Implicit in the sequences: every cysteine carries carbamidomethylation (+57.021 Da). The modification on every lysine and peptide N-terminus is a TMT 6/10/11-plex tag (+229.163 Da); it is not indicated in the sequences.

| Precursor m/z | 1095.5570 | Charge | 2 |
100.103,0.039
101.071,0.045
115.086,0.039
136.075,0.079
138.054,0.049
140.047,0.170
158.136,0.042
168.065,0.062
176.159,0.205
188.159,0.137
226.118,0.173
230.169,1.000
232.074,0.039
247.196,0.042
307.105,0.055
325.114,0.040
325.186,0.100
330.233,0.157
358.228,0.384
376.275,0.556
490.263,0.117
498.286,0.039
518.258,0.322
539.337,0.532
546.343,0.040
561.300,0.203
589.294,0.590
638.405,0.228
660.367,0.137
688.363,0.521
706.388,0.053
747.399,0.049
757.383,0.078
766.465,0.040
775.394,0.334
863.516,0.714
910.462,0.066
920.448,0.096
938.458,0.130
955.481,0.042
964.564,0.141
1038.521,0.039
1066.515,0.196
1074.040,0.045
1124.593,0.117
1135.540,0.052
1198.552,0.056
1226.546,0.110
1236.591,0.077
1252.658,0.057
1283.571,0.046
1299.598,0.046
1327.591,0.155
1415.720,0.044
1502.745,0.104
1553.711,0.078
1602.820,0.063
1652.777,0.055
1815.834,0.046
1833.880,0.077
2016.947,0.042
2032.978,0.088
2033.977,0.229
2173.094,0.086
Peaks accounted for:
| m/z | ion |
|---|---|
| 376.28 | y1 |
| 539.34 | y2 |
| 638.41 | y3 |
| 766.47 | y4 |
| 863.52 | y5 |
| 964.56 | y6 |
| 1124.59 | y7 |
| 1252.66 | y8 |
| 1415.72 | y9 |
| 1502.75 | y10 |
| 358.23 | b1 |
| 518.26 | b2 |
| 589.29 | b3 |
| 688.36 | b4 |
| 775.39 | b5 |
| 938.46 | b6 |
| 1066.52 | b7 |
| 1226.55 | b8 |
| 1327.59 | b9 |
| 757.38 | b5-18 |
| 920.45 | b6-18 |
| 330.23 | a1 |
| 490.26 | a2 |
| 561.30 | a3 |
| 660.37 | a4 |
| 747.40 | a5 |
| 910.46 | a6 |
| 1038.52 | a7 |
| 1198.55 | a8 |
| 1299.60 | a9 |
| 226.12 | int PQ |
| 232.07 | int CA |
| 325.19 | int PQV |
| 101.07 | imm Q |
| 136.08 | imm Y |
| 230.17 | cleaved tag |
Putative peptide: QCAVSYQCTPQVYK
P(correct): 99%
Modifications: only the fixed ones
Molecular formula: C90[13C]8H154N22[15N]2O28S2
Monoisotopic mass: 2189.1015 Da
Precursor error: -0.9 ppm
Share of listed intensity explained: 79%
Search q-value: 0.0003
Neutral mass: 2189.099 Da
Order not shown by the fragments: none

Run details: The sample material stems from Nematostella vectensis. Digest: trypsin. Data were collected on Q Exactive.